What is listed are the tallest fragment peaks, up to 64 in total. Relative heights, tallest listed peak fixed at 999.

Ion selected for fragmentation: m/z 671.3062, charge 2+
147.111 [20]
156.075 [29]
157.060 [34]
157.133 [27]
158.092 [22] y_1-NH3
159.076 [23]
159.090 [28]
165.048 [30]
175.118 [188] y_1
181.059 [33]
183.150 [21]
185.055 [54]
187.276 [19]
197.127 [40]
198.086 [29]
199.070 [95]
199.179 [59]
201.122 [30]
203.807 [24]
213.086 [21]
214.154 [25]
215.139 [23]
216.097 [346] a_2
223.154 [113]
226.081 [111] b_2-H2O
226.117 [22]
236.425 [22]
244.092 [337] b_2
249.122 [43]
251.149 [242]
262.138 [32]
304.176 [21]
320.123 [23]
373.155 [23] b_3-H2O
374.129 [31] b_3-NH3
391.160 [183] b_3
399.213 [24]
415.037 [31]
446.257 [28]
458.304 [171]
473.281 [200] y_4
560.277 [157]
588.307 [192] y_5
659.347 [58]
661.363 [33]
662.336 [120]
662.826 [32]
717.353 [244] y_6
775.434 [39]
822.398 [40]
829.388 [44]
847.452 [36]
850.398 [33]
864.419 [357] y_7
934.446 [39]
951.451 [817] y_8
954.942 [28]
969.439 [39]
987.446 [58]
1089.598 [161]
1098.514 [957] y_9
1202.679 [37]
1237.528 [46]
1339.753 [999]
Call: NEFSFEDNAIR [99%]
PTMs: none
Mass error: -1.4 ppm
Order not shown by the fragments: N1-E2, N8-I10

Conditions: In terms of species, the sample is from Homo sapiens. Conditions of this sample: strain: HCT116; material: cells; treatment: doxorubicin and biotin; dose: doxorubicin 1 µM; biotin 50 µM; time: 24 h; medium: McCoy's 5A with dialyzed FBS; extract: streptavidin enrichment of biotinylated proteins. Proteolysis was carried out with trypsin. MS/MS acquired on Q Exactive. Processing: isotope clusters collapsed and converted to charge 1; other peaks left as measured.